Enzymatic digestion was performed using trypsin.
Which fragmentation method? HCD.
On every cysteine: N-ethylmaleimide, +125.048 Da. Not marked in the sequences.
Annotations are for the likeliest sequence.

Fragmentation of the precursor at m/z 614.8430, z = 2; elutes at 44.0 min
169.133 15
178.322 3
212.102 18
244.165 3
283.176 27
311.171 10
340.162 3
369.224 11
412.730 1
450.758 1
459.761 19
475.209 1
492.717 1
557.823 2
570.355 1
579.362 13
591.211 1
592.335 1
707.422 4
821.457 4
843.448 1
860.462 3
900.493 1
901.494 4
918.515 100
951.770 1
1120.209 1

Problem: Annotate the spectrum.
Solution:
| m/z | ion |
|---|---|
| 369.224 | y3 +PPR |
| 579.362 | y5 +PI |
| 707.422 | y7 +GA |
| 821.457 | y8 +N |
| 918.515 | y9 +P |
| 459.761 | y9++ |
| 557.823 | y11++ +PV |
| 212.102 | b3 +GGP |
| 311.171 | b4 +V |
| 860.462 | b10 |
| 901.494 | y9-NH3 |
| 283.176 | a4 |
| 340.162 | internal-PNGA |

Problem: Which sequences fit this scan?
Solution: {"GGPVPNGAPIPPR": "near certain"}

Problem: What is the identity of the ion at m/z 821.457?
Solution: m/z 821.457: y8, the last 8 residues (NGAPIPPR), charge 1+.

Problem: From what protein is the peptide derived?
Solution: Polyadenylate-binding protein (Rt10032_c11g4645, A0A511KJR3, Rhodotorula toruloides), residues 569 to 581; number of other genes with the same peptide: 3.

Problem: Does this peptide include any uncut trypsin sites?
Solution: None were missed.

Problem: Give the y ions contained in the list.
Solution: y3, y5, y7, y8, y9 and y11.